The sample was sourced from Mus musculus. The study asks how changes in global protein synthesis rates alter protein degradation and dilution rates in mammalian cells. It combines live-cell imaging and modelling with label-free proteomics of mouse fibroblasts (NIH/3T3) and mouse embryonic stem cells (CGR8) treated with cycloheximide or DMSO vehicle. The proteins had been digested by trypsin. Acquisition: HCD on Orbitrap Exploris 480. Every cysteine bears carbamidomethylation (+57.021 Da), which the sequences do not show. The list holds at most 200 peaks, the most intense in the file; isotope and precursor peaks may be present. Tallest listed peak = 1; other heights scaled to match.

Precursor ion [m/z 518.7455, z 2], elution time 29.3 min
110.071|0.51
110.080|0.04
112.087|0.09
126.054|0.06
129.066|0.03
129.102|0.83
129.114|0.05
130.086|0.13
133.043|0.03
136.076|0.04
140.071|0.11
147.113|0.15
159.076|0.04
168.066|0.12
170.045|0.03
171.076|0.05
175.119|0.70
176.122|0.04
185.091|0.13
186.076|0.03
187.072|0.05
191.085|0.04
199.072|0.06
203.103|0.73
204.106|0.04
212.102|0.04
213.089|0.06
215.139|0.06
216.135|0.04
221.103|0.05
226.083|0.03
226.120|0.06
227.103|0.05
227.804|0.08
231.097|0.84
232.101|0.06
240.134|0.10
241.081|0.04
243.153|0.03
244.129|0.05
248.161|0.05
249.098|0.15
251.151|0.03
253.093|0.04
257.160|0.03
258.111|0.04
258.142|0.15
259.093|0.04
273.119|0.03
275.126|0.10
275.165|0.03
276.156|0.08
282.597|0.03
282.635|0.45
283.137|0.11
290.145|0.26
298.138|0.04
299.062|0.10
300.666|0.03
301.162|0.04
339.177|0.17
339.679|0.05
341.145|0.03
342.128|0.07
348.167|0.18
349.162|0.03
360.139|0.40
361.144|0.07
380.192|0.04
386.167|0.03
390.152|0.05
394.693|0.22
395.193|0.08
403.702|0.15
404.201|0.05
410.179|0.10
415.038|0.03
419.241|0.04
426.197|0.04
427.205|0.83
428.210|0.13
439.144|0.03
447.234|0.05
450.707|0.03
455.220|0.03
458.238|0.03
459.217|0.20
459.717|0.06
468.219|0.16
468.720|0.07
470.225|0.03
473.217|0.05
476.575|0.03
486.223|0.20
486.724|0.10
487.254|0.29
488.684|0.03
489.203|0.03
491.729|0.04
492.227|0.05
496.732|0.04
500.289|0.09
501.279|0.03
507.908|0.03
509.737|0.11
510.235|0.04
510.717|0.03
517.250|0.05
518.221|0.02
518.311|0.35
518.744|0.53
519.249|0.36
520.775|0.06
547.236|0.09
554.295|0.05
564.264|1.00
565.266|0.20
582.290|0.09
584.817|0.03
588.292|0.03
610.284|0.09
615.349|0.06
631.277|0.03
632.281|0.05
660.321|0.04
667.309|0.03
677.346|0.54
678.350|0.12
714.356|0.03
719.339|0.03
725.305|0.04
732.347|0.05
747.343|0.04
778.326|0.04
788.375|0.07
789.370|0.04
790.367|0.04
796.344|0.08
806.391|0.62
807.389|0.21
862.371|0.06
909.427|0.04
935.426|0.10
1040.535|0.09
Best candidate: TEELHHDR
How sure: high, 99%
Other possibilities: n/a
Intensity explained: 65%
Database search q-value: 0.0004
Residues whose order the peaks leave open: none
Assigned peaks: 110.071 imm H, 112.087 imm R-NH3, 129.114 imm R, 175.119 y1, 176.122 y1 isotope, 203.103 a2, 204.106 a2 isotope, 213.089 b2-H2O, 231.097 b2, 232.101 b2 isotope, 241.081 internal-EE-H2O, 251.151 internal-LH, 253.093 internal-HD, 259.093 internal-EE, 273.119 y2-NH3, 275.126 internal-HH, 282.635 y4(2+), 283.137 y4(2+) isotope, 290.145 y2, 339.177 y5(2+), 339.679 y5(2+) isotope, 342.128 b3-H2O, 360.139 b3, 361.144 b3 isotope, 380.192 internal-ELH, 390.152 internal-HHD, 394.693 y6-H2O(2+), 395.193 y6-H2O(2+) isotope, 403.702 y6(2+), 404.201 y6(2+) isotope, 410.179 y3-NH3, 427.205 y3, 428.210 y3 isotope, 459.217 y7-H2O(2+), 459.717 y7-H2O(2+) isotope, 468.219 y7(2+), 468.720 y7(2+) isotope, 509.737 prec-H2O(2+), 510.235 prec-H2O(2+) isotope, 517.250 internal-ELHH, 518.744 prec(2+), 519.249 prec(2+) isotope, 547.236 y4-NH3, 564.264 y4, 565.266 y4 isotope, 582.290 a5, 610.284 b5, 660.321 y5-NH3, 677.346 y5, 678.350 y5 isotope, 747.343 b6, 788.375 y6-H2O, 806.391 y6, 807.389 y6 isotope, 862.371 b7, 935.426 y7